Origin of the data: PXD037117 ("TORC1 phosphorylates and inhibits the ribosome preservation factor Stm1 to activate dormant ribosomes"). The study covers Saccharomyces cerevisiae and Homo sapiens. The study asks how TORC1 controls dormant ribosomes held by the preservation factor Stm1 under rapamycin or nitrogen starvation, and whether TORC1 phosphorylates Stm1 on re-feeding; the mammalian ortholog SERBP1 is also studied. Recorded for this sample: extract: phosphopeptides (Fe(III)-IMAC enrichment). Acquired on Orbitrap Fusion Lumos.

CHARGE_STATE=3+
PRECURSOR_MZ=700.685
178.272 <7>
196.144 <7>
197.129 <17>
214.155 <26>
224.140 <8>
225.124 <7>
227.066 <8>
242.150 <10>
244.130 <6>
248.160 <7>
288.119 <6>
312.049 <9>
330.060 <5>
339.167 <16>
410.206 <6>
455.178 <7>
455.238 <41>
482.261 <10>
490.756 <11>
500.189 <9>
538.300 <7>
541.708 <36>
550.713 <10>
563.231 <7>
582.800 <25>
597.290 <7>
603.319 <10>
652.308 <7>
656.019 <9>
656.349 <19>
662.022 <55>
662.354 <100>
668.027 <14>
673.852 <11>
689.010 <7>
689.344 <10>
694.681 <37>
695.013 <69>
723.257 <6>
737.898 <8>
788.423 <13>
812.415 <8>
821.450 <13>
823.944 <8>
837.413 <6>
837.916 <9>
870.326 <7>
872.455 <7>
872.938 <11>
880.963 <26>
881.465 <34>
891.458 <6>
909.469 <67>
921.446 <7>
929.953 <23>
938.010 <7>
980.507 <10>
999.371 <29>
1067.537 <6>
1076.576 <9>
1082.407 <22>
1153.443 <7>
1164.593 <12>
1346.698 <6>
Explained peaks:
248.16 → y2
482.26 → y4
597.29 → y5
812.42 → y7
909.47 → y8
455.24 → y8^2+
980.51 → y9
490.76 → y9^2+
1067.54 → y10
1164.59 → y11
582.80 → y11^2+
837.41 → y15^2+
872.94 → y16^2+
929.95 → y17^2+
242.15 → b2
891.46 → y8-H2O
1346.70 → y13-H3PO4
673.85 → y13-H3PO4^2+
737.90 → y14-H3PO4^2+
788.42 → y15-H3PO4^2+
823.94 → y16-H3PO4^2+
880.96 → y17-H3PO4^2+
921.45 → y17-NH3^2+
224.14 → b2-H2O
225.12 → b2-NH3
339.17 → b3-NH3
410.21 → b4-NH3
214.16 → a2
668.03 → prec-H3PO4^3+
694.68 → prec-H2O^3+
695.01 → prec-NH3^3+
244.13 → KD internal
837.92 → y15^2+ isotope
881.47 → y17-H3PO4^2+ isotope
Proposed peptide: QLNATKIS(ph)PSAPSKDSFTK, probability 99%
Formula: C88H147N24O33P; Share of listed intensity explained: 55%; Cleavages seen: 11 of 18; Precursor neutral mass: 2099.033 Da; Order taken from the database: Q1-L2, T5-S8, S13-K14, S16-F17, T18-K19